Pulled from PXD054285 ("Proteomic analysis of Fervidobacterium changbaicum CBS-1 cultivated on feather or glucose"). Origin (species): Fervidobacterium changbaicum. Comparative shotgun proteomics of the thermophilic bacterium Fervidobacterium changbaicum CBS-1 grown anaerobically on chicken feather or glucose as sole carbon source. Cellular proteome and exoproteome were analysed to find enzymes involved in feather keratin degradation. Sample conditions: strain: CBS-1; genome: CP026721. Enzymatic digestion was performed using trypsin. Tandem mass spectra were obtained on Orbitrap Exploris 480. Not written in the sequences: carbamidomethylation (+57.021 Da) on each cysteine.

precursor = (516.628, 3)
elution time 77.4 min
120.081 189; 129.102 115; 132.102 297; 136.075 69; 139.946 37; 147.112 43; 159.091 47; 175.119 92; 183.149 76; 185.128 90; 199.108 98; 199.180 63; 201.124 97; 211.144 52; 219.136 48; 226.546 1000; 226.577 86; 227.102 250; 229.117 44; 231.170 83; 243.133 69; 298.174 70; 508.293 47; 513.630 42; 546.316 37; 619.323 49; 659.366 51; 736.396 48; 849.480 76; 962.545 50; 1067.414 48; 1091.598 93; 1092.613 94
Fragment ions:
y1: 132.102
y2: 231.170
b4: 508.293
b6: 736.396
b7: 849.480
b9: 1091.598
b9++: 546.316
b11++: 659.366
Proposed peptide: LKEHLDLLEPEVL
Confidence in the match: 99%
Alternatives: none
Calculated monoisotopic mass: 1546.8607 Da | Matched intensity: 20% | Bonds covered: 6 of 12 | Species: Fervidobacterium changbaicum | Specificity: one end was not made by the enzyme | Order taken from the database: L1-H4, L5-D6, L8-E9, P10-E11